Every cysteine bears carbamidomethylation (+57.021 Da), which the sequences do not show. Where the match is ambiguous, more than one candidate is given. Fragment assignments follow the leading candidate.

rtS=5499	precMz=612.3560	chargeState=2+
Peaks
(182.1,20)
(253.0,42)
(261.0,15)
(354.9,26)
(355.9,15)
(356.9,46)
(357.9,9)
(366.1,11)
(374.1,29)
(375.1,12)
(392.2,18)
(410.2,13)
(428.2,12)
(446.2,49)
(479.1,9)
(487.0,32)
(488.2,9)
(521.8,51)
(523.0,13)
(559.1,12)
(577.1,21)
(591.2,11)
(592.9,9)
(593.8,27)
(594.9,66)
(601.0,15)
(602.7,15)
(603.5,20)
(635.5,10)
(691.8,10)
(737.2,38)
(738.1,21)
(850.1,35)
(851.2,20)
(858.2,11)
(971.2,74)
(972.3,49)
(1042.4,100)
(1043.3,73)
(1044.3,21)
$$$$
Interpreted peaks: 182.1 y1 | 253.0 y2 | 366.1 y3 | 479.1 y4 | 737.2 y8 | 850.1 y9 | 261.0 b2 | 374.1 b3 | 487.0 b4 | 601.0 b6 | 858.2 b9 | 971.2 b10 | 1042.4 b11 | 488.2 b4 M+1 | 738.1 y8 M+1 | 851.2 y9 M+1 | 972.3 b10 M+1 | 1043.3 b11 M+1
Suggested sequence: FLILGGGSLLAY (99%)
Intensity explained: 55%; Cleavages seen: 8 of 11; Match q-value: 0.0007; Neutral mass: 1222.697 Da; Termini: one end was not made by the enzyme

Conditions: Digest: trypsin. Spectra were acquired by CID fragmentation. Fragment masses are of low resolution, good to about 0.5 m/z.